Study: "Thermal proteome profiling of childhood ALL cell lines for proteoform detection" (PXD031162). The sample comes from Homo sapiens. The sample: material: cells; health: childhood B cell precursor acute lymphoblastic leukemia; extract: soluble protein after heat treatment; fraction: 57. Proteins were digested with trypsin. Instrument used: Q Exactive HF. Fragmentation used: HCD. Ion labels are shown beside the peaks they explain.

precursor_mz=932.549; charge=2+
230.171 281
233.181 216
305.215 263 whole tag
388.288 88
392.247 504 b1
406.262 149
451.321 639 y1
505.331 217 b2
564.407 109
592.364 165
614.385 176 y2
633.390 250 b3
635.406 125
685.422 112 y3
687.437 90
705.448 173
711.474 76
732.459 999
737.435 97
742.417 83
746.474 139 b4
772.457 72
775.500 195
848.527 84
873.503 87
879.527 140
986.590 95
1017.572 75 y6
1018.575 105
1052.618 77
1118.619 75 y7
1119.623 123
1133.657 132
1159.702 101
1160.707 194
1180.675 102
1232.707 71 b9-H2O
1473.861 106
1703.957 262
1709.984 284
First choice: [+304.2071]-SLQLTGFQAYK[+304.2071]
Confidence: 0.99
Formula: C74[13C]14H140N16[15N]4O23
Theoretical neutral mass: 1863.0751 Da
Matched intensity: 34%
Backbone bonds with an ion: 8 of 10
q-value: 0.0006
Taxon: Homo sapiens
Observed mass: 1863.083 Da